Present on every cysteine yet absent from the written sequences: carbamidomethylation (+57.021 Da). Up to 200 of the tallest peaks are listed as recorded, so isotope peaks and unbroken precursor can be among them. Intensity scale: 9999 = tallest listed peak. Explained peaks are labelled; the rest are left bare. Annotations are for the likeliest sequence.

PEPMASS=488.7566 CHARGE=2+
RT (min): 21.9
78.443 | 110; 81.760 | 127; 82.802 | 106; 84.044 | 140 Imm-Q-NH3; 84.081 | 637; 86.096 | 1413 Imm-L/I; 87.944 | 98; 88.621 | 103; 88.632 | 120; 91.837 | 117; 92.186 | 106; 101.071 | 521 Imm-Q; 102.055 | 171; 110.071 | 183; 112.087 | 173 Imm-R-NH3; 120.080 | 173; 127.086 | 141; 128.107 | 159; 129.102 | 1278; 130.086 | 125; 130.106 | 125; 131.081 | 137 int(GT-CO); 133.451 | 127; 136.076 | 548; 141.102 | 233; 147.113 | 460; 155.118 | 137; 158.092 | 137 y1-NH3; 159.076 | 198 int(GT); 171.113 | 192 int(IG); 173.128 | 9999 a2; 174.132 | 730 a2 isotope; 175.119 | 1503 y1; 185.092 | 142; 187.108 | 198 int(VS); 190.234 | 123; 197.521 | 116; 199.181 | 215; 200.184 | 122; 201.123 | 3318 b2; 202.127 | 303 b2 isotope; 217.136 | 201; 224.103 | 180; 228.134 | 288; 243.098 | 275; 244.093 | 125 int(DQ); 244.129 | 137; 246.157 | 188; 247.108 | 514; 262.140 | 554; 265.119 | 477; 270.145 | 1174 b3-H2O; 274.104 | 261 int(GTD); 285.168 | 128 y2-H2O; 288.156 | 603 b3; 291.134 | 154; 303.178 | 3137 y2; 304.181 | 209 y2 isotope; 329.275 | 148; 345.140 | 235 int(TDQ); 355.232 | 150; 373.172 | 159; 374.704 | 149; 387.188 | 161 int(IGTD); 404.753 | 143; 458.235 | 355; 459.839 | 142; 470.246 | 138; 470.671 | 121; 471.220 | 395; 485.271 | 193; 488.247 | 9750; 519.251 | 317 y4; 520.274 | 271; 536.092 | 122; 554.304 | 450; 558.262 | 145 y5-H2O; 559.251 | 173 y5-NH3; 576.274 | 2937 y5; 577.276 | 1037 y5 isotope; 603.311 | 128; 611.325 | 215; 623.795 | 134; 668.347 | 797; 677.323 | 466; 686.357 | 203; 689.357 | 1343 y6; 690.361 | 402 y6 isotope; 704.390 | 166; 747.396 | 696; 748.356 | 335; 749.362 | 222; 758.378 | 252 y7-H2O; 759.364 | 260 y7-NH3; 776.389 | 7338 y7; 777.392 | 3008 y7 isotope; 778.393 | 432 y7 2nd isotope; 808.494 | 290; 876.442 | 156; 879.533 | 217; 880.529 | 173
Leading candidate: TVSIGTDQR
Match confidence: 0.99
Formula: C39H69N13O16
Cleavages seen: 6 of 8
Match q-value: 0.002

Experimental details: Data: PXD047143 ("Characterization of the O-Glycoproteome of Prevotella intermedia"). This one is from Prevotella intermedia ATCC 25611 = DSM 20706. enzyme=trypsin. Acquisition was done on Orbitrap Fusion Lumos.